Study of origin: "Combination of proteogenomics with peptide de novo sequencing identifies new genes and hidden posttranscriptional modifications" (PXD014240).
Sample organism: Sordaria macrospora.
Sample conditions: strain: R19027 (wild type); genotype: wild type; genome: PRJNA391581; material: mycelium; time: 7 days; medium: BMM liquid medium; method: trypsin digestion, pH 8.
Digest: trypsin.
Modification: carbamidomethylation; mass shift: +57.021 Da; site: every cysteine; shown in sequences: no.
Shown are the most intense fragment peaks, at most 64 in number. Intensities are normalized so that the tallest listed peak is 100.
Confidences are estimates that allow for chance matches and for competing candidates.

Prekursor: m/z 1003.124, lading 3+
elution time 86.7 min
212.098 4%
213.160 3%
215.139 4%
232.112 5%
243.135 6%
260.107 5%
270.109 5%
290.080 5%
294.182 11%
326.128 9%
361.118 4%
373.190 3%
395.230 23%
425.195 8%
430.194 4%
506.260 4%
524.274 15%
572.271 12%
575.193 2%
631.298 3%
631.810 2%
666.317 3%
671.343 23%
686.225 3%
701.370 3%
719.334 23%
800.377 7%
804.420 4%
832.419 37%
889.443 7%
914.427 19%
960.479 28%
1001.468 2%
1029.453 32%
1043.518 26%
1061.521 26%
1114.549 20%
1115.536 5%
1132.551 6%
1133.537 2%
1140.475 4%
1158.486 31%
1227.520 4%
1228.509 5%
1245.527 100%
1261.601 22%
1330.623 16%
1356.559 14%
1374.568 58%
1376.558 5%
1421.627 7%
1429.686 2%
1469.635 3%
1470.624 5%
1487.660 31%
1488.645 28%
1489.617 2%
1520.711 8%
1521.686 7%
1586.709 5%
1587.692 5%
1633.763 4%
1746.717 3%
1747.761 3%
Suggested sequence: MGHVFFIGATAECVLESEDNEFETFK (99%)
Modified residues: only the fixed ones
Molecular formula: C134H195N31O44S2
Theoretical neutral mass: 3006.3416 Da
Ions assigned: y2 294.18, y3 395.23, y4 524.27, y5 671.34, y6 800.38, y7 914.43, y8 1029.45, y9 1158.49, y10 1245.53, y11 1374.57, y12 1487.66, y13 1586.71, b3 326.13, b4 425.20, b5 572.27, b6 719.33, b7 832.42, b8 889.44, b9 960.48, b10 1061.52, b11 1132.55, b12 1261.60, b12++ 631.30, b13 1421.63, b14 1520.71, b15 1633.76, y4-H2O 506.26, y9-H2O 1140.48, y10-H2O 1227.52, y10-NH3 1228.51, y11-H2O 1356.56, y12-H2O 1469.64, y12-NH3 1470.62, b10-H2O 1043.52, b11-H2O 1114.55, a7 804.42, int(VL) 213.16, int(LE-CO) 215.14, int(CV-CO) 232.11, int(LE) 243.14, int(CV) 260.11, int(EC) 290.08, int(AEC) 361.12, int(CVL) 373.19